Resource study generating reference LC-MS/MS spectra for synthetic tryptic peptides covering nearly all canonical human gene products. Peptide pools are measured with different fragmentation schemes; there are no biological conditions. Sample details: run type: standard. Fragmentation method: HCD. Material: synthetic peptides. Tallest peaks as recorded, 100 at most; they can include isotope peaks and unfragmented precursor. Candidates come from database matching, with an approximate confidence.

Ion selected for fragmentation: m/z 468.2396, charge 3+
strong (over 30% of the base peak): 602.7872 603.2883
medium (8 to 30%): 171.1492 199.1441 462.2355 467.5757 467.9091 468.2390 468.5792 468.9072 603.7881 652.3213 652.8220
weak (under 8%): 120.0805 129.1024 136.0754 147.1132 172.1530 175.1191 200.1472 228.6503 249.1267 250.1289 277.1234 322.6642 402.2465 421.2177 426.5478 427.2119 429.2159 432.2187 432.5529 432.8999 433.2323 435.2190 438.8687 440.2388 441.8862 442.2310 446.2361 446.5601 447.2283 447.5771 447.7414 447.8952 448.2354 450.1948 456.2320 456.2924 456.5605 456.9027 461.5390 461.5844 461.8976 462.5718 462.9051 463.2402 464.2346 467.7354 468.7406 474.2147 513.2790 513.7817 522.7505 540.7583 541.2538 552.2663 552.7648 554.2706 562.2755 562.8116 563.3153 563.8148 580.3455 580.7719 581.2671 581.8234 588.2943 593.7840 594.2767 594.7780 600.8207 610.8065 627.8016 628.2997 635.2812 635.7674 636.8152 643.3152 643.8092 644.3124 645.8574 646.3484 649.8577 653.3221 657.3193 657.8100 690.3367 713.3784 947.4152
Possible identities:
- VVTRPC[Carbamidomethyl]QC[Carbamidomethyl]QVR, 90%
Mass error: +0.0 ppm
Matched intensity: 73%
Bond coverage: 8 of 10
Fragment matches:
- a2, 171.1492
- a2 13C, 172.1530
- y1, 175.1191
- b2, 199.1441
- b2 13C, 200.1472
- b4^2+, 228.6503
- y3, 402.2465
- b7^2+, 421.2177
- y10^3+, 435.2190
- b4, 456.2924
- prec-H2O^3+, 462.2355
- prec-H2O^3+ 13C, 462.5718
- prec-H2O^3+ 13C2, 462.9051
- prec-H2O^3+ 13C3, 463.2402
- prec^3+, 468.2390
- y7^2+, 474.2147
- y8^2+, 552.2663
- y8^2+ 13C, 552.7648
- y4, 562.2755
- y9-H2O^2+, 593.7840
- y9-NH3^2+, 594.2767
- y9-NH3^2+ 13C, 594.7780
- y9^2+, 602.7872
- y9^2+ 13C, 603.2883
- y9^2+ 13C2, 603.7881
- y10-H2O^2+, 643.3152
- y10^2+, 652.3213
- y10^2+ 13C, 652.8220
- y10^2+ 13C2, 653.3221
- y5, 690.3367
- b6, 713.3784
- y7, 947.4152